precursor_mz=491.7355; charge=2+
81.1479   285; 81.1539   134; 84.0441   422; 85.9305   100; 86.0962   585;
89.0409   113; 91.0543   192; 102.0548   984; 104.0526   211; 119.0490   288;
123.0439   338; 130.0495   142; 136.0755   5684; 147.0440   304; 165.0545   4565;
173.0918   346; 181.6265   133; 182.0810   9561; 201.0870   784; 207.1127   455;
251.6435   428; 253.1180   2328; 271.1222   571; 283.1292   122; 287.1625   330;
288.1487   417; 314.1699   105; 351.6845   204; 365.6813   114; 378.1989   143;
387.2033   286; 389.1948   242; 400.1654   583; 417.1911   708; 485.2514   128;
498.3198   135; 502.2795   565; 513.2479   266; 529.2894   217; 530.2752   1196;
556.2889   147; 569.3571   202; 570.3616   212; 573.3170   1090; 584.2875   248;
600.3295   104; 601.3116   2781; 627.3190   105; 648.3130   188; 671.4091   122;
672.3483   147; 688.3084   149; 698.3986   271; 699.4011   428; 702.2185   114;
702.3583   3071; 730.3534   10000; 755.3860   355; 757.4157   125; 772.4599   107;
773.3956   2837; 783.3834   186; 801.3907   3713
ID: MREIAEAY
Est. probability: 99%
PTMs: none | Calculated monoisotopic mass: 981.4590 Da | Error: -2.6 ppm | Neutral mass: 981.456 Da | Order not fixed by the main ion series: M1-R2
Interpreted peaks:
84.0441,immonium E-H2O
86.0962,immonium L/I
102.0548,immonium E
104.0526,immonium M
136.0755,immonium Y
173.0918,internal-AE-CO
182.0810,y1+
201.0870,internal-AE
253.1180,y2+
271.1222,b2-NH3+
288.1487,b2+
314.1699,internal-EIA
365.6813,b6++
389.1948,a3+
400.1654,b3-NH3+
417.1911,b3+
502.2795,a4+
513.2479,b4-NH3+
530.2752,b4+
573.3170,a5+
584.2875,b5-NH3+
601.3116,b5+
702.3583,a6+
730.3534,b6+
773.3956,a7+
783.3834,b7-H2O+
801.3907,b7+

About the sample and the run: In terms of species, the sample is from Arabidopsis thaliana. Conditions of this sample: genotype: DCS2 overexpression (YFP tag); treatment: immunoprecipitation bait DCS2 (YFP tag). Cleavage enzyme: trypsin. Instrument = Orbitrap Fusion; fragmentation = HCD.